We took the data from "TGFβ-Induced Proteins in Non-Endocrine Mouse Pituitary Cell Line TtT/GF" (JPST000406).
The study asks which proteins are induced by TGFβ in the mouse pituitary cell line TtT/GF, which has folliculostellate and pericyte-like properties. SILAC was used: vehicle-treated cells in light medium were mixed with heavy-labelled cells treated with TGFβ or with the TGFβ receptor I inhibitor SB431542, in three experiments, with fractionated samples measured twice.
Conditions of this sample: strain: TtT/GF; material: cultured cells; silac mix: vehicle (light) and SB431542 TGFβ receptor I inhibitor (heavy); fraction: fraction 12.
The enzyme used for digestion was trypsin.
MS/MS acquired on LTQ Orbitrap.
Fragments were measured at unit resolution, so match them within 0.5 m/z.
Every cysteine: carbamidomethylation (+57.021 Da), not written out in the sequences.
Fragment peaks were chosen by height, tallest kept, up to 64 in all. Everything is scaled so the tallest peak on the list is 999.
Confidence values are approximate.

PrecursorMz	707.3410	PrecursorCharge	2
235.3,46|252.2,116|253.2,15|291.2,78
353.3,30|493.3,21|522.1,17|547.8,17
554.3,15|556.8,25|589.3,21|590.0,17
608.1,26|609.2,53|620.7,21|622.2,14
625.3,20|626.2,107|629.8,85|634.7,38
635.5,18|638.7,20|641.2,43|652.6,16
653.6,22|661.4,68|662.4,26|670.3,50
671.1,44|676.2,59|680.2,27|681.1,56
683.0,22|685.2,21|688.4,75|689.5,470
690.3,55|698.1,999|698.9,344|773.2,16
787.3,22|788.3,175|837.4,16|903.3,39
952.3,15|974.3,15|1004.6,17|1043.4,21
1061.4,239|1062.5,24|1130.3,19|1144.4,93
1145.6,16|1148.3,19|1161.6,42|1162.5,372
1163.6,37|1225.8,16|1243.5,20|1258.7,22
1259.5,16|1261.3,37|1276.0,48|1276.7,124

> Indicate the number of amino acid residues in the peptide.
The peptide has 13 residues.

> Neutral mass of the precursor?
1412.667 Da, the result of (m/z minus 1.00728) times 2.

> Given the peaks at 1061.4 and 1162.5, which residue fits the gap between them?
gap=101.1; residue=threonine (T); residue mass=101.0

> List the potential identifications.
HNTGTDFSNSSIK(+6) - 99%

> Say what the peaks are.
698.1 parent-H2O++; 1162.5 y11; 1061.4 y10; 788.3 y7; 1276.7 y12; 252.2 b2; 626.2 b6; 1144.4 y11-H2O; 629.8 y12-H2O++; 609.2 b6-NH3; 641.2 y6; 903.3 y8; 1261.3 b12; 1163.6 y11 isotope; 353.3 y3; 608.1 b6-H2O; 1062.5 y10 isotope; 1258.7 y12-H2O; 493.3 b5-H2O; 773.2 b7; 974.3 b9

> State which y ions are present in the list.
y3, y6, y7, y8, y10, y11 and y12.

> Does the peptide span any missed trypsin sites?
No missed cleavages.